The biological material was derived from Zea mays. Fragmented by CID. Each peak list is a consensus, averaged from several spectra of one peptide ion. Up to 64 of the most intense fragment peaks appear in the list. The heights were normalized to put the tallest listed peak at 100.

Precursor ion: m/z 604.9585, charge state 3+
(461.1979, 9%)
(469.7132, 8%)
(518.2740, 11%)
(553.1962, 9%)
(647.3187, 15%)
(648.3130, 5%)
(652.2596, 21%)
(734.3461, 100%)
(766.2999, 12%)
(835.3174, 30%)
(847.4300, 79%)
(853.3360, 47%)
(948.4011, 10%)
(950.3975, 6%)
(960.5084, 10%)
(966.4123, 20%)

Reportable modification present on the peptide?
No modification to report.

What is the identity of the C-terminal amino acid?
Lysine (K).

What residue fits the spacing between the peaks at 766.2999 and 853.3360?
The distance between the peaks is 87.0361, which fits the residue mass of serine (S), 87.0320.

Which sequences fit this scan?
DNHEGVNSLLSEELEK (0.99)

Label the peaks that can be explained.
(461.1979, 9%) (?)
(469.7132, 8%) (?)
(518.2740, 11%) (y(4))
(553.1962, 9%) (b(5))
(647.3187, 15%) (y(5))
(648.3130, 5%) (y(5) iso1)
(652.2596, 21%) (b(6))
(734.3461, 100%) (y(6))
(766.2999, 12%) (b(7))
(835.3174, 30%) (b(8)-H2O)
(847.4300, 79%) (y(7))
(853.3360, 47%) (b(8))
(948.4011, 10%) (b(9)-H2O)
(950.3975, 6%) (?)
(960.5084, 10%) (y(8))
(966.4123, 20%) (b(9))

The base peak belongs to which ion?
At m/z 734.3461: y(6), corresponding to the last 6 residues (SEELEK), charge 1+.

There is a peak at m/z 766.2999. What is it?
What appears at m/z 766.2999 is b(7), namely the first 7 residues (DNHEGVN), charge 1+.

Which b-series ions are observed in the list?
b5, b6, b7, b8 and b9.

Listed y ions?
y4, y5, y6, y7 and y8.